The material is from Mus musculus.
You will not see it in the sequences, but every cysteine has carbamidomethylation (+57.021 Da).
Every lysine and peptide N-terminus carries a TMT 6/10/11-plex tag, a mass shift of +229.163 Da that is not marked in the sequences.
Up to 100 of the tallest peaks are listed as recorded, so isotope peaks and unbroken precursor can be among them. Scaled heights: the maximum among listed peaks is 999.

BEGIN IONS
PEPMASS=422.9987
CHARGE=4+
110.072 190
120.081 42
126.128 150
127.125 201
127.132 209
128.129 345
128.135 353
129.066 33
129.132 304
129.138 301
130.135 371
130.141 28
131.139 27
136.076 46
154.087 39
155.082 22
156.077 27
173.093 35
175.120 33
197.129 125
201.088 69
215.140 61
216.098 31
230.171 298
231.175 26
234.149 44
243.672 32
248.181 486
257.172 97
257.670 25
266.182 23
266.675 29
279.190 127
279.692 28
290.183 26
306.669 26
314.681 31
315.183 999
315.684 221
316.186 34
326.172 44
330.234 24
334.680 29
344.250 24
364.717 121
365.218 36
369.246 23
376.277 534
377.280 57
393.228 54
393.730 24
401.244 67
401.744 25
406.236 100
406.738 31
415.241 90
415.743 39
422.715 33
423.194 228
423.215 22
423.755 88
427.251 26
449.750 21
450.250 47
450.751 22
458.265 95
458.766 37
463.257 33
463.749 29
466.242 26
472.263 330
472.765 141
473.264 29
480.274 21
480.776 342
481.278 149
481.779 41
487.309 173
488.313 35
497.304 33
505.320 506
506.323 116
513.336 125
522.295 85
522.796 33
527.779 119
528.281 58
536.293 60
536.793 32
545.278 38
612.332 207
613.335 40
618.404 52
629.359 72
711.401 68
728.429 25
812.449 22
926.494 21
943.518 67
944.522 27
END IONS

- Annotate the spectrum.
  y1 +K at 376.28, y2 +E at 505.32, y3 +L at 618.40, b2^2 +RQ at 257.67, b3 +N(deam) at 629.36, b3^2 at 315.18, b4 +V at 728.43, b4^2 at 364.72, b5^2 +T at 415.24, b6 +N at 943.52, b6^2 at 472.26, b7^2 +Q at 536.29, y2-18 at 487.31, b2-17 at 497.30, b3-17 at 612.33, b3-17^2 at 306.67, b4-17 at 711.40, b5-17 at 812.45, b5-18^2 at 406.24, b6-17 at 926.49, b6-18^2 at 463.26, b6-17^2 at 463.75, b7-17^2 at 527.78, TN internal at 216.10, cleaved tag at 230.17, reporter ion at 126.13, reporter ion at 127.13, reporter ion at 127.13, reporter ion at 128.13, reporter ion at 128.14, reporter ion at 129.13, reporter ion at 129.14, reporter ion at 130.14, reporter ion at 130.14, reporter ion at 131.14, cleaved tag iso1 at 231.18, b3^2 iso1 at 315.68, b3^2 iso2 at 316.19, b4^2 iso1 at 365.22, y1 iso1 at 377.28, b5-18^2 iso1 at 406.74, b5^2 iso1 at 415.74, b6^2 iso1 at 472.77, b6^2 iso2 at 473.26, y2-18 iso1 at 488.31, y2 iso1 at 506.32, b7-17^2 iso1 at 528.28, b7^2 iso1 at 536.79, b3-17 iso1 at 613.34, b6 iso1 at 944.52

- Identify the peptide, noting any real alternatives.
  RQN(deam)VTNQLEK - 0.95

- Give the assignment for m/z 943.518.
  It is b6 at m/z 943.518: the first 6 residues (RQNVTN), charge 1+.